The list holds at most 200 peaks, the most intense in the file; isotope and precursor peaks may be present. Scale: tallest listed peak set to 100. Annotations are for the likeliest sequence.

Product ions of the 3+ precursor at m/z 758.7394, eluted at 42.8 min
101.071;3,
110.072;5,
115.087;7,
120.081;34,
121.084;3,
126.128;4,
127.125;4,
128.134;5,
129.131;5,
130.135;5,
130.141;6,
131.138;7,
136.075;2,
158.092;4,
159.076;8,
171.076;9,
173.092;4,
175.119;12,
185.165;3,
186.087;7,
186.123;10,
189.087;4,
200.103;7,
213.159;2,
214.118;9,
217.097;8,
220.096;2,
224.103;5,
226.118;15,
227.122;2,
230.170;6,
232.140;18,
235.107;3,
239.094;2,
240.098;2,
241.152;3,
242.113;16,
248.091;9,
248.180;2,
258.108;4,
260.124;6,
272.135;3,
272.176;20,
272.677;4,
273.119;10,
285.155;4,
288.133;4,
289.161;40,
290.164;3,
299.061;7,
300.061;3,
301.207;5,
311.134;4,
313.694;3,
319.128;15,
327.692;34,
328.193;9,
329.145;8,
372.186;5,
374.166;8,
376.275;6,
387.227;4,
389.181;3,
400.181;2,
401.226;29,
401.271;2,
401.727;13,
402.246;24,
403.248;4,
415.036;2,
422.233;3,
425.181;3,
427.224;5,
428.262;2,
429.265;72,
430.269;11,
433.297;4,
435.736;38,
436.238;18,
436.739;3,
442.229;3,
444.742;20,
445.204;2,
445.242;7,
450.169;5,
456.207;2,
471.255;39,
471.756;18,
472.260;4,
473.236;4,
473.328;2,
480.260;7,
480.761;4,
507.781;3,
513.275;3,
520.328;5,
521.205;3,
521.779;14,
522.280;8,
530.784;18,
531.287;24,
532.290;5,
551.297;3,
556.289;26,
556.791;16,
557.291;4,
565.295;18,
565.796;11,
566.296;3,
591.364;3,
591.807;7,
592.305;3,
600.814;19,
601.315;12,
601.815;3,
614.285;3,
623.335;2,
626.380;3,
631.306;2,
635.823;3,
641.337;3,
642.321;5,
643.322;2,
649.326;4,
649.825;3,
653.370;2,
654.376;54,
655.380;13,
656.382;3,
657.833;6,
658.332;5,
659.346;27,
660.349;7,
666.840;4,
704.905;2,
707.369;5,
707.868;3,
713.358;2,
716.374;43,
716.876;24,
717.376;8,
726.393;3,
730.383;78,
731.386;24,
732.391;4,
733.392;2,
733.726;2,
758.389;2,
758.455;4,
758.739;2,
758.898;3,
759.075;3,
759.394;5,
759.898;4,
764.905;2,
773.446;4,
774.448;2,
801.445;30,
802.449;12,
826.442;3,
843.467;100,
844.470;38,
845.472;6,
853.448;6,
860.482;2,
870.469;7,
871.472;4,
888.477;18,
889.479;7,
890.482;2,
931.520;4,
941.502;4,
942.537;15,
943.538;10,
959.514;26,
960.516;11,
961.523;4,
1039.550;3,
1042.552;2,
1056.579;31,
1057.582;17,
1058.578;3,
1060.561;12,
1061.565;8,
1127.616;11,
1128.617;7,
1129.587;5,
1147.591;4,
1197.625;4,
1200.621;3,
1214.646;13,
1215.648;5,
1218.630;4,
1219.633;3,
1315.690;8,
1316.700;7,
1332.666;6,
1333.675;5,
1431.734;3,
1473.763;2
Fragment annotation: imm Q (101.071), imm F (120.081), imm F iso1 (121.084), reporter (126.128), reporter (127.125), reporter (128.134), reporter (129.131), reporter (130.135), reporter (130.141), reporter (131.138), y1-NH3 (158.092), SA internal (159.076), TS-H2O internal (171.076), AT internal (173.092), y1 (175.119), VI-CO internal (185.165), AN internal (186.087), NV-CO internal (186.123), TS internal (189.087), AQ internal (200.103), VI internal (213.159), NV internal (214.118), FS-H2O internal (217.097), QP internal (226.118), QP internal iso1 (227.122), intact tag (230.170), y2 (232.140), FS internal (235.107), QE-H2O internal (240.098), SAT-H2O internal (242.113), QE internal (258.108), SAT internal (260.124), y3-NH3 (272.135), SAN internal (273.119), ANV internal (285.155), y3 (289.161), y3 iso1 (290.164), b1 (301.207), AQE-H2O internal (311.134), AQE internal (329.145), SANV internal (372.186), TSAN internal (374.166), a2 (401.271), y4 (402.246), y4 iso1 (403.248), y8 2+ (422.233), b2 (429.265), b2 iso1 (430.269), IAQE internal (442.229), y5-H2O (513.275), y5 (531.287), y5 iso1 (532.290), a4 (626.380), y6-H2O (641.337), y6-NH3 (642.321), y6-NH3 iso1 (643.322), b4 (654.376), b4 iso1 (655.380), b4 iso2 (656.382), y6 (659.346), y6 iso1 (660.349), y7-NH3 (713.358), y7 (730.383), y7 iso1 (731.386), y7 iso2 (732.391), y7 iso3 (733.392), precursor 3+ (758.739), precursor 3+ iso1 (759.075), a5 (773.446), a5 iso1 (774.448), b5 (801.445), b5 iso1 (802.449), y8-NH3 (826.442), y8 (843.467), y8 iso1 (844.470), y8 iso2 (845.472), a6 (860.482), b6-H2O (870.469), b6-H2O iso1 (871.472), b6 (888.477), b6 iso1 (889.479), b6 iso2 (890.482), a7 (931.520), b7-H2O (941.502), y9 (942.537), y9 iso1 (943.538), b7 (959.514), b7 iso1 (960.516), b7 iso2 (961.523), y10-NH3 (1039.550), b8-H2O (1042.552), y10 (1056.579), y10 iso1 (1057.582), y10 iso2 (1058.578), b8 (1060.561), b8 iso1 (1061.565), y11 (1127.616), y11 iso1 (1128.617), b9-H2O (1129.587), b9 (1147.591), y12-NH3 (1197.625), b10-H2O (1200.621), y12 (1214.646), y12 iso1 (1215.648), b10 (1218.630), b10 iso1 (1219.633), y13 (1315.690), y13 iso1 (1316.700), b11 (1332.666), b11 iso1 (1333.675), b12 (1431.734), y15 (1473.763)
Hits:
  [+229.1629]-AQPQFSATSANVIAQEIGGR - 99%
Chemical formula: C95[13C]4H161N28[15N]O32
Calculated monoisotopic mass: 2273.1967 Da
Error: -0.1 ppm
Cleavages seen: 18 of 19
Measured neutral mass: 2273.196 Da
Peptide ends: one end was not made by the enzyme

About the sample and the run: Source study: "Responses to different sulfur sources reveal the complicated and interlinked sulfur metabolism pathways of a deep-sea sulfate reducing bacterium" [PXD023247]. The sample was obtained from Oceanidesulfovibrio marinus. The sample: run type: fraction series; strain: CS1; material: cells. The digest was prepared with trypsin. Spectra were acquired by HCD fragmentation; the instrument was Q Exactive Plus.